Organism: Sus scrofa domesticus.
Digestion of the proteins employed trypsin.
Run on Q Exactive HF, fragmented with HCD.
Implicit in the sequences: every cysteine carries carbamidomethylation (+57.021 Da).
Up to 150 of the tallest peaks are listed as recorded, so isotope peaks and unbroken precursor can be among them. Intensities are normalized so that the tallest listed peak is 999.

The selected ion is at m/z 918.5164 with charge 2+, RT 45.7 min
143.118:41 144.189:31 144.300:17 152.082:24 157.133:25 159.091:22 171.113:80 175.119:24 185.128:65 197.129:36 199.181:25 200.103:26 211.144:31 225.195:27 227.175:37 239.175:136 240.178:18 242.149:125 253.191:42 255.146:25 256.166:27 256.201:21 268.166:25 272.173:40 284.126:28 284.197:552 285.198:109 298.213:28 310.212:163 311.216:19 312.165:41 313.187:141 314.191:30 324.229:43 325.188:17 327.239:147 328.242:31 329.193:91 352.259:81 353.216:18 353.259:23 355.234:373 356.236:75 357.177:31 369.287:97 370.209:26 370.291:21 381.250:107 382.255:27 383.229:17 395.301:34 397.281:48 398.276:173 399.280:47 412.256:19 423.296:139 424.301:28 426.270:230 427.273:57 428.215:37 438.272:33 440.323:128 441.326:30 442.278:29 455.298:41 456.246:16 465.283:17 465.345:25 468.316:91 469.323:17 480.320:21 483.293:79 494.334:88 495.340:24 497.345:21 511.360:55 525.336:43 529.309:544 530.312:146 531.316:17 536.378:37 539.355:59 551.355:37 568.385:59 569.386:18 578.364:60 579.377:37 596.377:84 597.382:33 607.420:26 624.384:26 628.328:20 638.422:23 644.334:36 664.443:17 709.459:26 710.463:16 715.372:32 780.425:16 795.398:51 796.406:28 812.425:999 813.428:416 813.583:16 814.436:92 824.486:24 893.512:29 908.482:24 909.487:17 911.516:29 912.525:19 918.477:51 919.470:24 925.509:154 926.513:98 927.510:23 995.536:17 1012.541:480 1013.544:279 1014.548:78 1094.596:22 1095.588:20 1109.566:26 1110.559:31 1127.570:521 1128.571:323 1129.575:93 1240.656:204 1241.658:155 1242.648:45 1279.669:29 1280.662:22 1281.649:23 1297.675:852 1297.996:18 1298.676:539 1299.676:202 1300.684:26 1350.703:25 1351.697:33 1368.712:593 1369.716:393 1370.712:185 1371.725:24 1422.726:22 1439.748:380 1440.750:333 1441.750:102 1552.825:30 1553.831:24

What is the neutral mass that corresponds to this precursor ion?
That works out to 1835.018 Da: (m/z − 1.00728) × 2.

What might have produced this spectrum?
* LGLLAAGLDSLPADSLGPR: 99%

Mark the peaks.
175.119 = y1, 272.173 = y2, 329.193 = y3, 442.278 = y4, 529.309 = y5, 644.334 = y6, 715.372 = y7, 812.425 = y8, 925.509 = y9, 1012.541 = y10, 1127.570 = y11, 1240.656 = y12, 1297.675 = y13, 1368.712 = y14, 1439.748 = y15, 1552.825 = y16, 171.113 = b2, 284.197 = b3, 397.281 = b4, 468.316 = b5, 539.355 = b6, 596.377 = b7, 709.459 = b8, 824.486 = b9, 911.516 = b10, 255.146 = y2-NH3, 312.165 = y3-NH3, 795.398 = y8-NH3, 908.482 = y9-NH3, 1109.566 = y11-H2O, 1279.669 = y13-H2O, 1350.703 = y14-H2O, 1422.726 = y15-NH3, 578.364 = b7-H2O, 893.512 = b10-H2O, 143.118 = a2, 256.201 = a3, 369.287 = a4, 440.323 = a5, 511.360 = a6, 568.385 = a7, 157.133 = internal-LA-CO, 185.128 = internal-LA, 199.181 = internal-LL-CO, 200.103 = internal-AAG, 211.144 = internal-LP, 227.175 = internal-LL, 242.149 = internal-AGL, 256.166 = internal-LAA, 268.166 = internal-LGP, 284.126 = internal-PAD, 298.213 = internal-LLA, 313.187 = internal-LAAG, 355.234 = internal-GLLA, 357.177 = internal-AGLD, 285.198 = b3 13C, 314.191 = internal-LAAG 13C, 356.236 = internal-GLLA 13C, 370.291 = a4 13C, 441.326 = a5 13C, 469.323 = b5 13C, 530.312 = y5 13C, 531.316 = y5 13C2, 569.386 = a7 13C, 597.382 = b7 13C, 710.463 = b8 13C, 796.406 = y8-NH3 13C, 813.428 = y8 13C, 814.436 = y8 13C2, 909.487 = y9-NH3 13C, 912.525 = b10 13C, 926.513 = y9 13C, 927.510 = y9 13C2, 1013.544 = y10 13C, 1014.548 = y10 13C2, 1128.571 = y11 13C, 1129.575 = y11 13C2, 1241.658 = y12 13C, 1280.662 = y13-H2O 13C, 1298.676 = y13 13C, 1299.676 = y13 13C2, 1300.684 = y13 13C3, 1351.697 = y14-H2O 13C, 1369.716 = y14 13C, 1370.712 = y14 13C2, 1371.725 = y14 13C3, 1440.750 = y15 13C, 1441.750 = y15 13C2, 1553.831 = y16 13C

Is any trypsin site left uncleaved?
Missed cleavages: none.

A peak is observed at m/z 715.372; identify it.
m/z: 715.372 | Ion: y7 | Description: the last 7 residues (ADSLGPR), charge 1+